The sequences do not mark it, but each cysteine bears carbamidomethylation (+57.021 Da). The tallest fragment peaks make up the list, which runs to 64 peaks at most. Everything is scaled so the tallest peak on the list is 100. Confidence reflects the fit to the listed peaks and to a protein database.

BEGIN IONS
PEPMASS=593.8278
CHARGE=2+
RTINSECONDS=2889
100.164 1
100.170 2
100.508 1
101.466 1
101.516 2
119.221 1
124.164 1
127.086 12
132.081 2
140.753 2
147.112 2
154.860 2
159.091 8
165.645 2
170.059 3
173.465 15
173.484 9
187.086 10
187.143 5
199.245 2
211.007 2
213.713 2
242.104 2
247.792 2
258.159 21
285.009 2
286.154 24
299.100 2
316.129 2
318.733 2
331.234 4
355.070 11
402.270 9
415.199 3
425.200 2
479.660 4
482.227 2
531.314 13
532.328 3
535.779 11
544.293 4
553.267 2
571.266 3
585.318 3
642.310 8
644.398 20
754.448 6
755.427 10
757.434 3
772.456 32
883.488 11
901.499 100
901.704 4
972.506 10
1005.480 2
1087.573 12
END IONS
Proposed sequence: VWEQIEAALK
Estimated confidence: 0.99
Alternatives: none
PTMs: none | Chemical formula: C55H87N13O16 | Theoretical neutral mass: 1185.6394 Da | Mass error: +1.4 ppm | Explained intensity: 68% | Cleavages seen: 8 of 9 | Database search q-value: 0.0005 | From protein: Adenylate kinase (adk1, B6JZJ8) | Residues whose order the peaks leave open: A8-L9
Explained peaks:
* 147.11 = y_1 +K
* 331.23 = y_3 +AL
* 402.27 = y_4 +A
* 531.31 = y_5 +E
* 644.40 = y_6 +I
* 772.46 = y_7 +Q
* 901.50 = y_8 +E
* 1087.57 = y_9 +W
* 544.29 = y_9²⁺
* 286.15 = b_2 +VW
* 415.20 = b_3 +E
* 754.45 = y_7-H2O
* 755.43 = y_7-NH3
* 883.49 = y_8-H2O
* 535.78 = y_9-NH3²⁺
* 258.16 = a_2
* 585.32 = parent-NH3²⁺
* 316.13 = WE internal
* 159.09 = imm. W

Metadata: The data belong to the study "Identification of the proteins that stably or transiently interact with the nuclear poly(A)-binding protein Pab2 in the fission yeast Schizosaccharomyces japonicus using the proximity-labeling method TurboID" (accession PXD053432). This one is from Schizosaccharomyces japonicus. Proteolytic enzyme: trypsin. Instrument used: Orbitrap Fusion. Fragmentation used: HCD.